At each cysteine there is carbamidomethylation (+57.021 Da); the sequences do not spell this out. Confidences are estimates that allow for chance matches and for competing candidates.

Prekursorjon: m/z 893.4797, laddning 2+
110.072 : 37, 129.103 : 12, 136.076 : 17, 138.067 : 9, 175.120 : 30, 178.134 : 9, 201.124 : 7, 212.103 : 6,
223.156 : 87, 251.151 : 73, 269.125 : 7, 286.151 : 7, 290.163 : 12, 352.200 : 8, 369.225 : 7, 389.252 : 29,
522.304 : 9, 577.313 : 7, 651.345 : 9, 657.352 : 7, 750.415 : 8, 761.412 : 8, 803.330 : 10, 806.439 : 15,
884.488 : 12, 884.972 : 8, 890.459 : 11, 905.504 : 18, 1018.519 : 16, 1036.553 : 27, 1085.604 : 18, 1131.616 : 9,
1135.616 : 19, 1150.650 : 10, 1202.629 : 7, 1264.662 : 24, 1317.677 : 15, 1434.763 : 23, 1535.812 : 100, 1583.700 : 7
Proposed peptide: HITGLEVMVTTGGTTLR
ID confidence: very strong
Next best: none
Formula: C76H132N22O25S
Error: -0.3 ppm
Matched intensity: 70%
Protein: Probable eukaryotic initiation factor 4A (Tb10.70.3290, Q38BK1)
Neutral mass: 1784.945 Da
Assigned peaks:
y1 +R 175.120
y3 +TL 389.252
y8 806.439
y9 +V 905.504
y10 +M 1036.553
y11 +V 1135.616
y12 +E 1264.662
y14 +GL 1434.763
y15 +T 1535.812
b2 +HI 251.151
b3 +T 352.200
b5 +GL 522.304
b6 +E 651.345
b7 +V 750.415
a2 223.156
parent-NH3²⁺ 884.972
int(VT) 201.124
immonium H 110.072

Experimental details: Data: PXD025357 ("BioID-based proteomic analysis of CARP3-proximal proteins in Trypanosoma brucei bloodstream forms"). The analysed material came from Trypanosoma brucei. Experimental condition: material: cells; time: bloodstream form. The peptides come from proteins digested with trypsin. The instrument in this experiment was Q Exactive. Multiply charged fragments may be listed at their singly charged m/z, since the data were charge-deconvoluted.